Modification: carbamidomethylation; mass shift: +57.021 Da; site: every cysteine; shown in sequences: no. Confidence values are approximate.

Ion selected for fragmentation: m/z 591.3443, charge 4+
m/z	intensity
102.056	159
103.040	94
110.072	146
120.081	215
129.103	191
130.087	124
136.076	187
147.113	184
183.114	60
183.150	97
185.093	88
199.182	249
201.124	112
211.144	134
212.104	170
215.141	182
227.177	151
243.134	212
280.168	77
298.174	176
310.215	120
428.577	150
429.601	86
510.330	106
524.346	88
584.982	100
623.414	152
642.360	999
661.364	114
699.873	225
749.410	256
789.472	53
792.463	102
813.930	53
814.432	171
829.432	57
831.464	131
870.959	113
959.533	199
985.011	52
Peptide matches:
1. LLSPLVLEVDPNIQAVRTQEK (near certain, 99%)
Modifications: none; Calculated monoisotopic mass: 2361.3268 Da; Mass error: +9.0 ppm; Matched intensity: 73%
Peak annotations:
102.056	159	immonium E
103.040	94	?
110.072	146	?
120.081	215	?
129.103	191	y1-H2O+
130.087	124	y1-NH3+
136.076	187	?
147.113	184	y1+
183.114	60	int LS-H2O
183.150	97	int PL-CO
185.093	88	int SP
199.182	249	a2+
201.124	112	int LS
211.144	134	int PL
212.104	170	int PN
215.141	182	int LE-CO
227.177	151	b2+
243.134	212	int LE
280.168	77	?
298.174	176	?
310.215	120	int PLV
428.577	150	y11+++
429.601	86	?
510.330	106	?
524.346	88	b5+
584.982	100	?
623.414	152	b6+
642.360	999	y11++
661.364	114	y5+
699.873	225	y12++
749.410	256	y13++
789.472	53	?
792.463	102	?
813.930	53	y14++
814.432	171	?
829.432	57	?
831.464	131	y7+
870.959	113	?
959.533	199	y8+
985.011	52	?

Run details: Sampled organism(s): Homo sapiens. Sample details: method: Q Exactive, LC-MS/MS. Fragmentation = HCD.